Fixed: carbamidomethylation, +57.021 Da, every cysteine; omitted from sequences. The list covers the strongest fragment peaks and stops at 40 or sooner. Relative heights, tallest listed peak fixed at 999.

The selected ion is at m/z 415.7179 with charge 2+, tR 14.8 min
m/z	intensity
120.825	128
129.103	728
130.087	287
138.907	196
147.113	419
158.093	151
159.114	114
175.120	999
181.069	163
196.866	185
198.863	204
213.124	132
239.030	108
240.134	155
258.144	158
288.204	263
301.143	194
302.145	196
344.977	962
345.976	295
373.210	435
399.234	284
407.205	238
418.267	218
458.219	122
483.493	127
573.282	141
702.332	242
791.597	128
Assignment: KEEAPEK
ID confidence: 95%
Mods: none | Molecular formula: C35H59N9O14 | Precursor mass error: +3.7 ppm | Matched intensity: 37% | Bonds covered: 4 of 6 | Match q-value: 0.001 | Protein's organism: Candida albicans | Neutral mass: 829.421 Da | Order not shown by the fragments: E3-A4, P5-E6
Explained peaks: y1-H2O+ at 129.10 | y1-NH3+ at 130.09 | y1+ at 147.11 | b2-H2O+ at 240.13 | b2+ at 258.14 | y3+ at 373.21 | precursor-NH3++ at 407.21 | b4+ at 458.22 | y5+ at 573.28 | y6+ at 702.33

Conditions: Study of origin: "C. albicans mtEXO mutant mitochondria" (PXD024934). The sample originates from Candida albicans. Conditions of this sample: material: isolated mitochondria; extract: FASP trypsin digest. The protease used was trypsin. Setup: LTQ Orbitrap Elite, HCD.